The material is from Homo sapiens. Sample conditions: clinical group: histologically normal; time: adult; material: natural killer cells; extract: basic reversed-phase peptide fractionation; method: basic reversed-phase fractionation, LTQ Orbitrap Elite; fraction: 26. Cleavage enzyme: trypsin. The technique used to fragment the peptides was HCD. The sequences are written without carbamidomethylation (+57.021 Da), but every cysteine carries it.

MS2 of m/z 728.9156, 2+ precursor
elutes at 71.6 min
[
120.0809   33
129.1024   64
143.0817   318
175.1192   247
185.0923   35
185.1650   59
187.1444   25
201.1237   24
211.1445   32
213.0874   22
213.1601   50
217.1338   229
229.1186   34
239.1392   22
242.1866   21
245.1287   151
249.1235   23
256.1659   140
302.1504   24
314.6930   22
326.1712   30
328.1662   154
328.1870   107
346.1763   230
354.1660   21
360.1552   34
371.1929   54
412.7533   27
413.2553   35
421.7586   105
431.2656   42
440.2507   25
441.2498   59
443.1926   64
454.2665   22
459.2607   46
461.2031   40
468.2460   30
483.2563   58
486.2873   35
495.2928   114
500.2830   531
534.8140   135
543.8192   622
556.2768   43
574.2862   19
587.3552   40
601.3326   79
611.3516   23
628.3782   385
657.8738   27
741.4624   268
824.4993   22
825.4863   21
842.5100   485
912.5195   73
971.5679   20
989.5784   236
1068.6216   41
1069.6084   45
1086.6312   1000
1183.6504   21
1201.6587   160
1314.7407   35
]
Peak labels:
| m/z | ion |
|---|---|
| 120.0809 | immonium F |
| 143.0817 | b1 |
| 175.1192 | y1 |
| 185.0923 | int DP-CO |
| 201.1237 | int LD-CO |
| 211.1445 | int PL |
| 213.0874 | int DP |
| 217.1338 | int PF-CO |
| 229.1186 | int LD |
| 242.1866 | int IK |
| 245.1287 | int PF |
| 249.1235 | int FT |
| 256.1659 | b2 |
| 326.1712 | int LDP |
| 328.1662 | int PFT-H2O |
| 346.1763 | int PFT |
| 360.1552 | int DPF |
| 371.1929 | b3 |
| 412.7533 | y7-H2O++ |
| 421.7586 | y7++ |
| 440.2507 | a4 |
| 454.2665 | int KPLD |
| 459.2607 | int PFTI |
| 461.2031 | int DPFT |
| 468.2460 | b4 |
| 483.2563 | y4-NH3 |
| 486.2873 | y8-H2O++ |
| 495.2928 | y8++ |
| 500.2830 | y4 |
| 534.8140 | y9-H2O++ |
| 543.8192 | y9++ |
| 587.3552 | int PFTIK |
| 601.3326 | y10++ |
| 611.3516 | y5-NH3 |
| 628.3782 | y5 |
| 657.8738 | y11++ |
| 741.4624 | y6 |
| 824.4993 | y7-H2O |
| 825.4863 | y7-NH3 |
| 842.5100 | y7 |
| 971.5679 | y8-H2O |
| 989.5784 | y8 |
| 1068.6216 | y9-H2O |
| 1069.6084 | y9-NH3 |
| 1086.6312 | y9 |
| 1183.6504 | y10-H2O |
| 1201.6587 | y10 |
| 1314.7407 | y11 |
Peptide candidates:
1) [+43.0058]-VLDPFTIKPLDR (99%)
Elemental formula: C67H109N17O19 | Monoisotopic mass: 1455.8086 Da | Precursor mass error: +5.5 ppm | Intensity explained: 90% | Bonds covered: 9 of 11 | Protein match: Transketolase (TKT, P29401) | Organism: Homo sapiens